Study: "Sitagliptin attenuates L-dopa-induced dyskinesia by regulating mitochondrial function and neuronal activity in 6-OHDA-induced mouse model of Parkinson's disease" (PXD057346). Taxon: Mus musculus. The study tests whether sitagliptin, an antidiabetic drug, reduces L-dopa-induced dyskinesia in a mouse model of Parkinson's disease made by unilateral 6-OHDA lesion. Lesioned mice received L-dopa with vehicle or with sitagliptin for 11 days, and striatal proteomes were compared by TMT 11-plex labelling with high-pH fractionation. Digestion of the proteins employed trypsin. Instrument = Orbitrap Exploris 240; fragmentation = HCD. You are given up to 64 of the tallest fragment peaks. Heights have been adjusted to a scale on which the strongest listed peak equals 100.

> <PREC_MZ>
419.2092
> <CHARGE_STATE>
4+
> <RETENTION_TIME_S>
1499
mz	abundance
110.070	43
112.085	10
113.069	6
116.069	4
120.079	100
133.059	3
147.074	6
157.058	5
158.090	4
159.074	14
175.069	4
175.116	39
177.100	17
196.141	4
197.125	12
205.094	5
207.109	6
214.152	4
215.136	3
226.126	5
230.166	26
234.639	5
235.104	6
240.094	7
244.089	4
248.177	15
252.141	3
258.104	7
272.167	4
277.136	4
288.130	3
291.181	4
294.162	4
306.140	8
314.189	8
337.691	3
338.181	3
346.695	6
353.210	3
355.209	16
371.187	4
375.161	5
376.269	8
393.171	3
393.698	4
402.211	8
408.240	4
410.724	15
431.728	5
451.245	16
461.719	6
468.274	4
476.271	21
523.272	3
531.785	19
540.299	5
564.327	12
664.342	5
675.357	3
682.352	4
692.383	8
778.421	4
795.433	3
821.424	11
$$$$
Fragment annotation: y1 +R at 175.12, y3 +HR at 468.27, y3(2+) at 234.64, y4(2+) +L at 291.18, y5(2+) +Q at 355.21, y7(2+) +IE at 476.27, y8(2+) +Q at 540.30, b2 +TG at 159.07, b3 +F at 306.14, b4 +S at 393.17, y1-17 at 158.09, y2-17 at 314.19, y3-17 at 451.25, y3-17(2+) at 226.13, y4-17 at 564.33, y5-17 at 692.38, y5-17(2+) at 346.70, y6-17 at 821.42, y6-18(2+) at 410.72, y8-17(2+) at 531.79, b3-18 at 288.13, b4-18 at 375.16, int SS-28 at 147.07, int SS-18 at 157.06, int SS at 175.07, int GF-28 at 177.10, int GF at 205.09, int FS-28 at 207.11, int FS at 235.10, int EQ-18 at 240.09, int DQ at 244.09, int EQ at 258.10, int HR at 294.16, int QIE at 371.19, imm. H at 110.07, imm. R-17 at 112.09, imm. F at 120.08
Interpretation: TGFSSDQIEQLHRR (prob. 99%)
Elemental formula: C70H112N24O24 | Calculated monoisotopic mass: 1672.8281 Da | Mass error: -12.2 ppm | Share of listed intensity explained: 75% | Cleavages seen: 9 of 13 | Species: Mus musculus